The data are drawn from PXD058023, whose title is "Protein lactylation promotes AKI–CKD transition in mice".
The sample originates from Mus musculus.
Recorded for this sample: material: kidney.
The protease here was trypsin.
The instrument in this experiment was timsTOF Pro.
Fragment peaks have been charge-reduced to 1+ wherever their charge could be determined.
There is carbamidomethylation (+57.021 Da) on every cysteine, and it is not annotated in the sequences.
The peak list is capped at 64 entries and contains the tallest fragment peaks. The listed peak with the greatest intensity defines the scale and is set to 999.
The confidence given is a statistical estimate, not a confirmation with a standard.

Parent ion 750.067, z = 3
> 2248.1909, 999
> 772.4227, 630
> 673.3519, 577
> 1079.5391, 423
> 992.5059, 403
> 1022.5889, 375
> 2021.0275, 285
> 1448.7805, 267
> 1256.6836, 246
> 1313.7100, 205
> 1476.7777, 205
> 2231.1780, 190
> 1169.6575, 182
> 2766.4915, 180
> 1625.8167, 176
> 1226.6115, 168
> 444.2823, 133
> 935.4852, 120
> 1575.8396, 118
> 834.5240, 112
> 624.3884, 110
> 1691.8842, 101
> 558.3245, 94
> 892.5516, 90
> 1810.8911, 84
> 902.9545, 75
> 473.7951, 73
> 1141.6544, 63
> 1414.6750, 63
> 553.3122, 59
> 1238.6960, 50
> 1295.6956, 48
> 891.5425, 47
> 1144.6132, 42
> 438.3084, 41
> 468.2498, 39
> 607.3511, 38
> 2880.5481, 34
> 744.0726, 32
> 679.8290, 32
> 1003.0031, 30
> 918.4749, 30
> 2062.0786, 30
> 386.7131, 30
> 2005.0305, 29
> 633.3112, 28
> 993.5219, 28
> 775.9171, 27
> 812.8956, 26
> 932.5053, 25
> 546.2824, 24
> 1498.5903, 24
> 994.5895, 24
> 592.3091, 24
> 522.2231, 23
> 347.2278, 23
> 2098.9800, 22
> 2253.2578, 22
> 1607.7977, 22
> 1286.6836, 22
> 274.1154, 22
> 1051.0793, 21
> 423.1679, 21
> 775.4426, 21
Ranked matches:
- VKPIWPIGMFSGYVDNPK[Lactyl]K: 0.90
Modifications: lactylation on K18; Intensity explained: 81%; Backbone bonds with an ion: 14 of 18; From protein: Acyl-coenzyme A synthetase ACSM2, mitochondrial (Acsm2, Q8K0L3); Position in protein: 415-433; Residues whose order the peaks leave open: V1-K2, P3-I4, P6-I7, K18-K19
Ions assigned: 347.23 y2, 386.71 y6++, 423.17 int(GMFS), 438.31 b4, 444.28 y3, 468.25 y7++, 558.32 y4, 624.39 b5, 633.31 int(PIGMFS), 673.35 y5, 744.07 p-H2O+++, 772.42 y6, 834.52 b7, 891.54 b8, 902.95 b16++, 935.49 y7, 992.51 y8, 994.59 a9, 1022.59 b9, 1079.54 y9, 1141.65 a10, 1169.66 b10, 1226.61 y10, 1256.68 b11, 1295.70 b12-H2O, 1313.71 b12, 1414.68 y12, 1448.78 a13, 1476.78 b13, 1575.84 b14, 1607.80 y14-NH3, 1810.89 y15, 2021.03 y17, 2248.19 p